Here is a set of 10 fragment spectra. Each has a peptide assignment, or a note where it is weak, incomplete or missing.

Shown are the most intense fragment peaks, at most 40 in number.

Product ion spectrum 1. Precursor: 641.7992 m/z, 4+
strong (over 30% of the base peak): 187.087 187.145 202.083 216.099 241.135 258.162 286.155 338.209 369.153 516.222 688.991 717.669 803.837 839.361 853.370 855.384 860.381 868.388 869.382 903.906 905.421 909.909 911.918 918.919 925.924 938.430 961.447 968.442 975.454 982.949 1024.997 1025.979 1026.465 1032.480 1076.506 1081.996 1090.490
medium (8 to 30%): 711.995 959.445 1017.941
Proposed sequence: unidentified

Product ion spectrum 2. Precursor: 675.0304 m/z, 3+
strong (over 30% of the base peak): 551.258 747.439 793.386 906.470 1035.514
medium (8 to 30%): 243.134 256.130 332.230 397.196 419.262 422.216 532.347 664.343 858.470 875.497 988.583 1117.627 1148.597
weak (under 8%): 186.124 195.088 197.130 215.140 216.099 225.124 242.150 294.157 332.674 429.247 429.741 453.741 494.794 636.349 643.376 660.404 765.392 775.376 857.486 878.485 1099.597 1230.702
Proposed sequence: no reliable match

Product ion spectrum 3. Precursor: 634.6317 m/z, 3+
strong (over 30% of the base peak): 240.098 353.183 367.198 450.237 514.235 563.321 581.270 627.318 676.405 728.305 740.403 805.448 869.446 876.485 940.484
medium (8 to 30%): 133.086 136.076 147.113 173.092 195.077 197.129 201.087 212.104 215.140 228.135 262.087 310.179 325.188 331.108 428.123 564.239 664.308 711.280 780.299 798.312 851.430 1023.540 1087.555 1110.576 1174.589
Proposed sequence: [Gln->pyro-Glu]-QQLNNM[Oxidation]SFAEIIM[Oxidation]GYK - 99%
Calculated monoisotopic mass: 1900.8699 Da; Matched intensity: 93%
Assignments: 147.113 y1+ +K; 310.179 y2+ +Y; 367.198 y3+ +G; 514.235 y4+ +M[Oxidation]; 627.318 y5+ +I; 740.403 y6+ +I; 869.446 y7+ +E; 940.484 y8+ +A; 1087.555 y9+ +F; 1174.589 y10+ +S; 240.098 b2+ +[Gln->pyro-Glu]-QQ; 353.183 b3+ +L; 581.270 b5+ +NN; 728.305 b6+ +M[Oxidation]; 450.237 y4-CH4SO+; 563.321 y5-CH4SO+; 676.405 y6-CH4SO+; 805.448 y7-CH4SO+; 851.430 y7-H2O+; 876.485 y8-CH4SO+; 1023.540 y9-CH4SO+; 1110.576 y10-CH4SO+; 564.239 b5-NH3+; 664.308 b6-CH4SO+; 711.280 b6-NH3+; 798.312 b7-NH3+; 212.104 a2+; 325.188 a3+; 173.092 int(AE-CO); 201.087 int(AE); 228.135 int(LN); 262.087 int(NM[Oxidation]); 136.076 Y immonium

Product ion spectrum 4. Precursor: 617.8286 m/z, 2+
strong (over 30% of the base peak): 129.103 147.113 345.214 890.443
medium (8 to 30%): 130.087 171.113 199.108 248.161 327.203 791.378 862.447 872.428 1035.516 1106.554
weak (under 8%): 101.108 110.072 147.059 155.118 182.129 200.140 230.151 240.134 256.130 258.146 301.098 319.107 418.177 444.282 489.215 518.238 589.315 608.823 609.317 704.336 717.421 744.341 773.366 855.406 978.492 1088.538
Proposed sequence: [Acetyl]-KSAFM[Oxidation]APVPTK - 99%
Calculated monoisotopic mass: 1233.6427 Da; Matched intensity: 80%
Assignments: 147.113 y1+ +K; 248.161 y2+ +T; 345.214 y3+ +P; 444.282 y4+ +V; 171.113 b1+ +[Acetyl]-K; 258.146 b2+ +S; 791.378 b7+; 890.443 b8+ +V; 1088.538 b10+ +PT; 129.103 y1-H2O+; 130.087 y1-NH3+; 327.203 y3-H2O+; 240.134 b2-H2O+; 773.366 b7-H2O+; 872.428 b8-H2O+; 230.151 a2+; 862.447 a8+; 608.823 precursor-H2O++; 609.317 precursor-NH3++; 199.108 int(PT); 101.108 K immonium

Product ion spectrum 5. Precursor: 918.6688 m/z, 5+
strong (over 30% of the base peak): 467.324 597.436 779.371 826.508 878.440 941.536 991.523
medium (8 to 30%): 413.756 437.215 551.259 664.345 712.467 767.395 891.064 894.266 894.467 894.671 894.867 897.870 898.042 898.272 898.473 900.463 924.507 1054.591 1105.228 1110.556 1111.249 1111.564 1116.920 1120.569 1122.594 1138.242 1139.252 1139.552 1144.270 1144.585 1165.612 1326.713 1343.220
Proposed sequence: not identified

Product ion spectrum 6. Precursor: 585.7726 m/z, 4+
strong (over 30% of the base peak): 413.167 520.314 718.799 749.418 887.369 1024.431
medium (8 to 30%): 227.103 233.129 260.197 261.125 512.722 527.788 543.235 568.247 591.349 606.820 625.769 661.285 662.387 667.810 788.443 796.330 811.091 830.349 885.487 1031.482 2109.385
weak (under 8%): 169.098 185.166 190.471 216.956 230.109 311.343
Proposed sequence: C[Carbamidomethyl]RPESQEHPEADPGSAAPYLK at M+1 - 99%
Calculated monoisotopic mass: 2338.0648 Da; Matched intensity: 79%
Assignments: 260.197 y2+ +LK; 520.314 y4+ +PY; 591.349 y5+ +A; 662.387 y6+ +A; 749.418 y7+ +S; 543.235 b4+; 887.369 b7+ +SQE; 1024.431 b8+ +H; 512.722 b8++; 625.769 b10++ +PE; 661.285 b11++ +A; 718.799 b12++ +D; 885.487 y9-H2O+; 830.349 b15-H2O++; 169.098 int(AP); 227.103 int(PE); 230.109 int(SAA); 233.129 int(PY-CO); 261.125 int(PY); 413.167 int(PEAD)

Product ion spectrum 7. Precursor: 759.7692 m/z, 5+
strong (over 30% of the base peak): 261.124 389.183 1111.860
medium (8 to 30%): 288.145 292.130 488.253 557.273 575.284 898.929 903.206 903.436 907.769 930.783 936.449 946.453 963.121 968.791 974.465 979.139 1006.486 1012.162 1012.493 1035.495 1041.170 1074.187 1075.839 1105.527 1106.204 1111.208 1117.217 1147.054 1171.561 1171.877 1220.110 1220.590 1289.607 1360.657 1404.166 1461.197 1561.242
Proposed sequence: no confident match

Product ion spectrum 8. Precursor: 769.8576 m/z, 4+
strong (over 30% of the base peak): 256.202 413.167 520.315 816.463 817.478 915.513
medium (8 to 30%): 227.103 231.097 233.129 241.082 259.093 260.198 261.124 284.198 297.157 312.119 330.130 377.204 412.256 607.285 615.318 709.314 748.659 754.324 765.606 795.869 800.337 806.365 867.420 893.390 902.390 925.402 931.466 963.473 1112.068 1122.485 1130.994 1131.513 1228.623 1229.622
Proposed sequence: unidentified

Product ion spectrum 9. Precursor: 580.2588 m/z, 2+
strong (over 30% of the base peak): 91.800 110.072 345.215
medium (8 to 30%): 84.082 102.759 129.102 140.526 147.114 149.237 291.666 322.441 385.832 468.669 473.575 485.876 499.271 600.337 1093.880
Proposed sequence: not identified

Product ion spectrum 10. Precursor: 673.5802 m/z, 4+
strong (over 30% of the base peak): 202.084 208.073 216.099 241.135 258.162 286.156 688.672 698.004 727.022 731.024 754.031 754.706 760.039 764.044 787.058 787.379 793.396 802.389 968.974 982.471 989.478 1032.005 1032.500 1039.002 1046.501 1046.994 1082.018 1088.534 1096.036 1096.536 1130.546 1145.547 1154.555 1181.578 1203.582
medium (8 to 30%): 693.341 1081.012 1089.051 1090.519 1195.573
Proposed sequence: no confident match

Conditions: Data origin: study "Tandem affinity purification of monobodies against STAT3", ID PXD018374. The specimen is from Homo sapiens. TAP elution with HCl, SDS-PAGE, 4 gel slices per lane, in-gel trypsin digestion, StageTip desalting, Dionex nanoUPLC C18 coupled to Q Exactive, data-dependent HCD acquisition. What were the spectra measured on? Q Exactive.